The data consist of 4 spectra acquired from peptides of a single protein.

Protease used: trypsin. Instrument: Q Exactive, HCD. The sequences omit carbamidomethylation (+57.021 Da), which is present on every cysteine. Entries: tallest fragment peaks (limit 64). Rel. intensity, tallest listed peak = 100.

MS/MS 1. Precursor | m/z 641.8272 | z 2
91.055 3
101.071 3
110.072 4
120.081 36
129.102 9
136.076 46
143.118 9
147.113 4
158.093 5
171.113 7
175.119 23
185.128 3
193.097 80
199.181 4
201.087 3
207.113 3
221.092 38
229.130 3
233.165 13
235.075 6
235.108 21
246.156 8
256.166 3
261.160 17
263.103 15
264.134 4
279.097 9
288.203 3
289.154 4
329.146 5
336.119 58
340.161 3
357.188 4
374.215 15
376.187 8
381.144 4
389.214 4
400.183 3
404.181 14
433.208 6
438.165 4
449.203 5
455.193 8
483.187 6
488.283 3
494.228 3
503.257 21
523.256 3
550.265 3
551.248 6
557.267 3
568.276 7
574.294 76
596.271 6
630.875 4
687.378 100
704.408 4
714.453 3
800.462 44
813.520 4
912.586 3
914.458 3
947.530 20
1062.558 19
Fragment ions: 175.12 is y(1) +R | 246.16 is y(2) +A | 374.22 is y(3) +Q | 503.26 is y(4) +E | 574.29 is y(5) +A | 687.38 is y(6) +I | 800.46 is y(7) +L | 947.53 is y(8) +F | 1062.56 is y(9) +D | 221.09 is b(2) +GY | 336.12 is b(3) +D | 483.19 is b(4) +F | 596.27 is b(5) +L | 158.09 is y(1)-NH3 | 229.13 is y(2)-NH3 | 357.19 is y(3)-NH3 | 557.27 is y(5)-NH3 | 193.10 is a(2) | 455.19 is a(4) | 568.28 is a(5) | 185.13 is int IA | 201.09 is int AE | 233.17 is int FL-CO | 235.11 is int DF-CO | 261.16 is int FL | 263.10 is int DF | 279.10 is int YD | 329.15 is int AEQ | 376.19 is int DFL | 400.18 is int AEQA | 101.07 is Imm-Q | 120.08 is Imm-F | 136.08 is Imm-Y
Candidate: GYDFLIAEQAR
Confidence: firm, 99%

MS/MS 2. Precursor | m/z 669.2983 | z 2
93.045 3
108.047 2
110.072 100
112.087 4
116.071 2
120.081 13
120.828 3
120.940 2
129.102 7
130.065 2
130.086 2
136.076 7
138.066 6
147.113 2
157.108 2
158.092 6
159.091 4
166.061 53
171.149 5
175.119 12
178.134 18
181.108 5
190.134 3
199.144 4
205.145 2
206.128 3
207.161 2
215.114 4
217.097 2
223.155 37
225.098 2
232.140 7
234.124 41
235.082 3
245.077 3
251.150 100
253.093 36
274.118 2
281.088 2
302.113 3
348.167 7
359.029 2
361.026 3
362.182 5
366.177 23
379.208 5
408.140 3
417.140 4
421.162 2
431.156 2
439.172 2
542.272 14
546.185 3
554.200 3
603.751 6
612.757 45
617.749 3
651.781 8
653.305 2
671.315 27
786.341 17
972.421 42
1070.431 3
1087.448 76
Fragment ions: 175.12 is y(1) +R | 232.14 is y(2) +G | 379.21 is y(3) +F | 542.27 is y(4) +Y | 671.32 is y(5) +E | 786.34 is y(6) +D | 972.42 is y(7) +W | 1087.45 is y(8) +D | 612.76 is y(9)^2 +H | 251.15 is b(2) +LH | 366.18 is b(3) +D | 157.11 is y(1)-H2O | 158.09 is y(1)-NH3 | 215.11 is y(2)-NH3 | 362.18 is y(3)-NH3 | 653.31 is y(5)-H2O | 1070.43 is y(8)-NH3 | 603.75 is y(9)-H2O^2 | 348.17 is b(3)-H2O | 223.16 is a(2) | 225.10 is int HD-CO | 245.08 is int DE | 253.09 is int HD | 274.12 is int DW-CO | 302.11 is int DW | 408.14 is int DEY | 417.14 is int DWD | 431.16 is int WDE | 439.17 is int HDW | 546.19 is int DWDE | 554.20 is int HDWD | 110.07 is Imm-H | 112.09 is Imm-R-NH3 | 120.08 is Imm-F | 136.08 is Imm-Y | 159.09 is Imm-W
Candidate: LHDWDEYFGR
Confidence: firm, 99%

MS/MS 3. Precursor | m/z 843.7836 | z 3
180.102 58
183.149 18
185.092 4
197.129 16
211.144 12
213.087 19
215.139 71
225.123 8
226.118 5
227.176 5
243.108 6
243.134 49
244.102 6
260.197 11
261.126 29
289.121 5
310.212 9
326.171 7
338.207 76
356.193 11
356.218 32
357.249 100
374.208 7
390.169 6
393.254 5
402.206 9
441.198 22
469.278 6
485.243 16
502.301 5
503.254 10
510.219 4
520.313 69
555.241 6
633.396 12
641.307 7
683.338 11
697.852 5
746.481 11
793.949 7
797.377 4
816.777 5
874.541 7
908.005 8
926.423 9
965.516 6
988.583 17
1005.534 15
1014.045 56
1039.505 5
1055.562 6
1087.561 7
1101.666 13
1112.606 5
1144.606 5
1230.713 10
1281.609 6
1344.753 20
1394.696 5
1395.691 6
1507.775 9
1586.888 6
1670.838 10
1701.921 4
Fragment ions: 260.20 is y(2) +IK | 357.25 is y(3) +P | 520.31 is y(4) +Y | 633.40 is y(5) +I | 746.48 is y(6) +L | 874.54 is y(7) +Q | 988.58 is y(8) +N | 1101.67 is y(9) +L | 1230.71 is y(10) +E | 1344.75 is y(11) +N | 1586.89 is y(13) +NK | 793.95 is y(13)^2 | 1701.92 is y(14) +D | 908.01 is y(15)^2 +I | 965.52 is y(16)^2 +D | 1014.05 is y(17)^2 +P | 1087.56 is y(18)^2 +M[+15.9949] | 243.13 is b(2) +EI | 356.22 is b(3) +L | 503.25 is b(4) +M[+15.9949] | 502.30 is y(4)-H2O | 1005.53 is y(17)-NH3^2 | 1055.56 is y(18)-CH4SO^2 | 225.12 is b(2)-H2O | 338.21 is b(3)-H2O | 485.24 is b(4)-H2O | 1281.61 is b(11)-H2O | 641.31 is b(11)-H2O^2 | 215.14 is a(2) | 183.15 is int PI-CO | 185.09 is int PD-CO | 211.14 is int PI | 213.09 is int PD | 227.18 is int IL | 243.11 is int NQ | 261.13 is int LM[+15.9949] | 326.17 is int PDI | 356.19 is int LNQ | 374.21 is int ILM[+15.9949] | 441.20 is int PDID | 469.28 is int LNQL | 555.24 is int PDIDN | 683.34 is int PDIDNK
Candidate: EILM[+15.9949]PDIDNKNELNQLIYPIK
Confidence: firm, 99%

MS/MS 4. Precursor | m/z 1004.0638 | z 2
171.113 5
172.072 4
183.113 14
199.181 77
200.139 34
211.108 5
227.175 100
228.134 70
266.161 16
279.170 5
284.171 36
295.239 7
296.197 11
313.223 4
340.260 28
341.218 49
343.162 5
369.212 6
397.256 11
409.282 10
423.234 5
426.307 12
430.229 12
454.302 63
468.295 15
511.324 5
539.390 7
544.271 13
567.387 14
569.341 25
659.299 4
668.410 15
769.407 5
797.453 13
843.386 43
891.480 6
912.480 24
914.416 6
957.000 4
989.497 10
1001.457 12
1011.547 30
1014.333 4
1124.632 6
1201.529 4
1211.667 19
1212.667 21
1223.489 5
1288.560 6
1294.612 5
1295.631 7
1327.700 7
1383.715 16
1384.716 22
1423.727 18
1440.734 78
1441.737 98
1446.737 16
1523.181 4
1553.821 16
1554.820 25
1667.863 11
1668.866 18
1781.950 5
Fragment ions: 284.17 is y(2) +HK | 397.26 is y(3) +L | 468.30 is y(4) +A | 569.34 is y(5) +T | 668.41 is y(6) +V | 797.45 is y(7) +E | 912.48 is y(8) +D | 1011.55 is y(9) +V | 1124.63 is y(10) +I | 1211.67 is y(11) +S | 1383.72 is y(13) +GD | 1440.73 is y(14) +G | 1553.82 is y(15) +I | 1667.86 is y(16) +N | 227.18 is b(2) +II | 340.26 is b(3) +L | 454.30 is b(4) +N | 567.39 is b(5) +I | 266.16 is y(2)-H2O | 199.18 is a(2) | 426.31 is a(4) | 539.39 is a(5) | 171.11 is int IG | 200.14 is int LN-CO | 228.13 is int LN | 341.22 is int ILN | 343.16 is int IGGD | 423.23 is int TALH | 1212.67 is y(11) iso1 | 1384.72 is y(13) iso1 | 1441.74 is y(14) iso1 | 1554.82 is y(15) iso1 | 1668.87 is y(16) iso1
Candidate: IILNIGGDSIVDEVTALHK
Confidence: firm, 99%

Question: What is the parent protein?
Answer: DUF6985 domain-containing protein (Cthe_2046, A3DH24, Acetivibrio thermocellus).

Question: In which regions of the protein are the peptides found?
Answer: LHDWDEYFGR (18-27), IILNIGGDSIVDEVTALHK (31-49), GYDFLIAEQAR (51-61), EILMPDIDNKNELNQLIYPIK (89-109).

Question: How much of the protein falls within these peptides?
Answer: 61 out of 170 residues (36%).